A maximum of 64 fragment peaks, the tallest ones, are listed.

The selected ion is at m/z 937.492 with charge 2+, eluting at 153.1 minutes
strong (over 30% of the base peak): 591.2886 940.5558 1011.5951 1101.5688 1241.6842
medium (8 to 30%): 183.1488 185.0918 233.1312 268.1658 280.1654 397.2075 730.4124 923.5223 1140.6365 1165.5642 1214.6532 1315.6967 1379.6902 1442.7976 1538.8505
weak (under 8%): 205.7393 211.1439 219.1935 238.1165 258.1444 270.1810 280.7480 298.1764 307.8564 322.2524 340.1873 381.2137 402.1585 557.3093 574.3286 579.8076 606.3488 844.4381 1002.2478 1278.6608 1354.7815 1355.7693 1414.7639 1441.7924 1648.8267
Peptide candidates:
  FGMPSITEAPLGVNATLR - 99%
Monoisotopic mass: 1872.9768 Da
Matched intensity: 59%
Bond coverage: 9 of 17
Source protein: Light-independent protochlorophyllide reductase subunit B (bchB, Q9F715)
Precursor neutral mass: 1872.969 Da
Order not shown by the fragments: F1-M3, P10-L11, G12-V13, N14-R18
Identified fragments: y5 = 574.3286; y7 = 730.4124; y9 = 940.5558; y10 = 1011.5951; y11 = 1140.6365; y12 = 1241.6842; y13 = 1354.7815; y14 = 1441.7924; y15 = 1538.8505; y5-NH3 = 557.3093; y9-NH3 = 923.5223; int PL-CO = 183.1488; int PS = 185.0918; int PL = 211.1439; int LGV = 270.1810; int PSI-H2O = 280.1654; int PSI = 298.1764; y14 13C = 1442.7976
Probably mixed in: GPLEVTIGTGM[+15.9949]VIPGFDR, charge 2, m/z 937.99; its peaks: b3 = 268.1658; b4 = 397.2075; y5 = 591.2886; y11 = 1165.5642; y13 = 1379.6902

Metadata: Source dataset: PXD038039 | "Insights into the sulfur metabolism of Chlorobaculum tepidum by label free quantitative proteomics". Sample organism: Chlorobaculum tepidum TLS. Conditions of this sample: material: whole cell lysate; time: 20 hours post incubation. Peptides were produced with trypsin as the protease. Precursors were fragmented using HCD.